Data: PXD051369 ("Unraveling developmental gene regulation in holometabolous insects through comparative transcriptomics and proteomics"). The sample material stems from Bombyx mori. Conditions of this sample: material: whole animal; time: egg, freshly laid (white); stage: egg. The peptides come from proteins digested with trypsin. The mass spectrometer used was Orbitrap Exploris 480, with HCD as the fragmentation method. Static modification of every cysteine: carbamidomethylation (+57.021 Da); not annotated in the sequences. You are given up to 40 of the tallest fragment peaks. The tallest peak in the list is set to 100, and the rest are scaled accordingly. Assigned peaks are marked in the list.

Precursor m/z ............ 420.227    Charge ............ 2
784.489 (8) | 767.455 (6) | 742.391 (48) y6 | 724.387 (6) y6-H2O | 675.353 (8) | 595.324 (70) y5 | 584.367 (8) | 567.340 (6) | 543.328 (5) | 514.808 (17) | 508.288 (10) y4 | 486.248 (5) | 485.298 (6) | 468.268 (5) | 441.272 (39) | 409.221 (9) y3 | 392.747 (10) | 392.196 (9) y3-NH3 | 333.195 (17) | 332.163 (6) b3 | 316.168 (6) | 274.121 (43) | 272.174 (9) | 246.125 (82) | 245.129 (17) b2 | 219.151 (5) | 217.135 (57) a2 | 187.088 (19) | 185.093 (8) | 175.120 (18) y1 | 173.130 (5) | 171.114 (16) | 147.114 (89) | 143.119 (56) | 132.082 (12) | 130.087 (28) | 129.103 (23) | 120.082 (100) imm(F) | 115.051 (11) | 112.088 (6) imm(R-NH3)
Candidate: PFSVFSR
ID confidence: 0.98
PTMs: none
Elemental formula: C40H58N10O10
Calculated monoisotopic mass: 838.4337 Da
Cleavages seen: 5 of 6
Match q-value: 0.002
Neutral mass: 838.439 Da
Specificity: one end was not made by the enzyme
Residues whose order the peaks leave open: F5-S6